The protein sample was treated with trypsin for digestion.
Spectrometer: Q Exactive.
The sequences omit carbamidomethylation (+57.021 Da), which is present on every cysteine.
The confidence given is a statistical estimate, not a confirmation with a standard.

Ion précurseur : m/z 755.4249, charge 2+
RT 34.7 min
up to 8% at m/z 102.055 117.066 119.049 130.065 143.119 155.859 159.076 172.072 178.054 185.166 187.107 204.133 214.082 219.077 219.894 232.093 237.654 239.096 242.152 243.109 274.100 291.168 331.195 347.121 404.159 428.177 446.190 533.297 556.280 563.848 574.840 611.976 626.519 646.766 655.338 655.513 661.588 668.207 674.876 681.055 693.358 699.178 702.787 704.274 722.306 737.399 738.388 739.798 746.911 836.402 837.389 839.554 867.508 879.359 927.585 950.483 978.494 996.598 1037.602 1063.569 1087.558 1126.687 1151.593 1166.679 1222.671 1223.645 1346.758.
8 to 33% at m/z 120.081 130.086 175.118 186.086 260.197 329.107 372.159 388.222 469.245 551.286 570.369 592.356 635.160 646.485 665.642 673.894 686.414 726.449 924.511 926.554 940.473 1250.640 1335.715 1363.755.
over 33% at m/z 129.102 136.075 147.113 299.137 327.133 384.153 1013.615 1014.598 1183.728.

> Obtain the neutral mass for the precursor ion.
From (m/z − 1.00728) × 2 we get 1508.835 Da.

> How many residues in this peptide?
Its length is 13 residues.

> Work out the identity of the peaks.
Y immonium 136.08, a2 299.14, y11 1183.73, y9 1013.62, b3 384.15, y1 147.11, b2 327.13, y1-H2O 129.10, b11 1250.64, y11^2+ 592.36, y12^2+ 673.89, y2 260.20, y1-NH3 130.09, b12 1363.76, b8 940.47, y6 726.45, y5 570.37, y10 1126.69, y11-NH3 1166.68, b10 1151.59, y7 839.55, y9-NH3 996.60, y12 1346.76, parent-NH3^2+ 746.91, y10^2+ 563.85

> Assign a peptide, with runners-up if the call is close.
YYGISSIRPNVIK (firm)

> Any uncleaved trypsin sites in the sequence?
None.

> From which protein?
Uncharacterized oxidoreductase YqkF (yqkF, P54569), residues 145 to 157.

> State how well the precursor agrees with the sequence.
From the calculated m/z, 755.4248, an error of +0.1 ppm follows.